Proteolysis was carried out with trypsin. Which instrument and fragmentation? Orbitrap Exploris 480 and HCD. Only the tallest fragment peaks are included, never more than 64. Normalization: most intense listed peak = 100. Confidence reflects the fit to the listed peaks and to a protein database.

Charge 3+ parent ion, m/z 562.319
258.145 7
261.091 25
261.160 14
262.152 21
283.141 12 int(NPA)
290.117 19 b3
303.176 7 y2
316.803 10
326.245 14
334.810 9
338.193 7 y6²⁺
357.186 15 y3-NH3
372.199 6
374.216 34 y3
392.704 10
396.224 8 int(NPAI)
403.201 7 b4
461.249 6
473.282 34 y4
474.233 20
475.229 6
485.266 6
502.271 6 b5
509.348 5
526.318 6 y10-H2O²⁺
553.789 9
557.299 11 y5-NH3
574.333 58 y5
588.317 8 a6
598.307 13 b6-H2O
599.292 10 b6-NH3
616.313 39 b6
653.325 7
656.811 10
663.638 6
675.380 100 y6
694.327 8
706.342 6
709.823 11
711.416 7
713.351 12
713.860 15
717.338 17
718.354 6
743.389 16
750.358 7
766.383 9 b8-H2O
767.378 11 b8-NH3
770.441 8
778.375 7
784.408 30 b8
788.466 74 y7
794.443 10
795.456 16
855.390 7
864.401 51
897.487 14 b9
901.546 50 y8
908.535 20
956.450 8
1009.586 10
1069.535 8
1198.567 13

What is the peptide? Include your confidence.
  TGMLVNPAIITTVAQR | 0.99

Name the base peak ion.
Peak at m/z 675.380, assigned y6: the last 6 residues (TTVAQR), charge 1+.

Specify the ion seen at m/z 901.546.
You are looking at y8 at m/z 901.546, which corresponds to the last 8 residues (IITTVAQR), charge 1+.

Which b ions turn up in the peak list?
b3, b4, b5, b6, b8 and b9.